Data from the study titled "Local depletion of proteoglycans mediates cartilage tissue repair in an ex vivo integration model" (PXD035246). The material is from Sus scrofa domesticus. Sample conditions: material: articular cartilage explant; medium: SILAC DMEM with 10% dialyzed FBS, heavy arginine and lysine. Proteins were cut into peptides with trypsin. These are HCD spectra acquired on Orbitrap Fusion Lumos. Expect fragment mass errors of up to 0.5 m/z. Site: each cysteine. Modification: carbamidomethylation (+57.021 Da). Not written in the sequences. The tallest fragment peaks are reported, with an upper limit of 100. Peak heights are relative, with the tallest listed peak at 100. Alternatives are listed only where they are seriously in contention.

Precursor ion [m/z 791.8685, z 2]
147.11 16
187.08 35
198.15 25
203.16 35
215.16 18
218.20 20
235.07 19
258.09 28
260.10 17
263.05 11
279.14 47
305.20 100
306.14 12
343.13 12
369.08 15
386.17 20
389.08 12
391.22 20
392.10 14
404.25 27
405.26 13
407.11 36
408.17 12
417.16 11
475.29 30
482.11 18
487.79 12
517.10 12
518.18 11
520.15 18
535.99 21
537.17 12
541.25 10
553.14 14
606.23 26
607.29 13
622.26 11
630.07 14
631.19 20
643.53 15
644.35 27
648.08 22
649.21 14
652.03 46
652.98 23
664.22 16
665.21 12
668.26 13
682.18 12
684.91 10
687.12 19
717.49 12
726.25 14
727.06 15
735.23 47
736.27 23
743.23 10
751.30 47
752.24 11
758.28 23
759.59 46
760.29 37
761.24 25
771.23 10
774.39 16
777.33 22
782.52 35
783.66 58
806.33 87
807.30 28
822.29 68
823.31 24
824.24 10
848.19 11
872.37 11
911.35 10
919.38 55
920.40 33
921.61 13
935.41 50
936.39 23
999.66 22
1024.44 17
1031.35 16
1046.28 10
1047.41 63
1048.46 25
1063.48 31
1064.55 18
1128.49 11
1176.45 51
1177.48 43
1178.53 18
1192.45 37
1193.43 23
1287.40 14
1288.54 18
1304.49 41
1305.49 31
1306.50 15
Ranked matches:
1) MM(ox)QEQLAEMAVSAK (prob. 0.80)
2) M(ox)MQEQLAEMAVSAK (prob. 0.20)
From protein: Collagen type IX alpha 2 chain (COL9A2, A0A4X1VU67)
Precursor neutral mass: 1581.722 Da
Identified fragments under the best match:
- y1, 147.11
- y2, 218.20
- b2, 279.14
- y3, 305.20
- y4-18, 386.17
- b3-18, 389.08
- y4, 404.25
- b3, 407.11
- b3 13C, 408.17
- y5, 475.29
- b4, 535.99
- y6, 606.23
- y6 13C, 607.29
- b5, 664.22
- y13^2+, 726.25
- y7, 735.23
- y7 13C, 736.27
- b6-17, 760.29
- b6, 777.33
- parent-18^2+, 782.52
- parent-17^2+, 783.66
- y8, 806.33
- y8 13C, 807.30
- b7, 848.19
- y9, 919.38
- y9 13C, 920.40
- y10, 1047.41
- y10 13C, 1048.46
- y11, 1176.45
- y11 13C, 1177.48
- y12, 1304.49
- y12 13C, 1305.49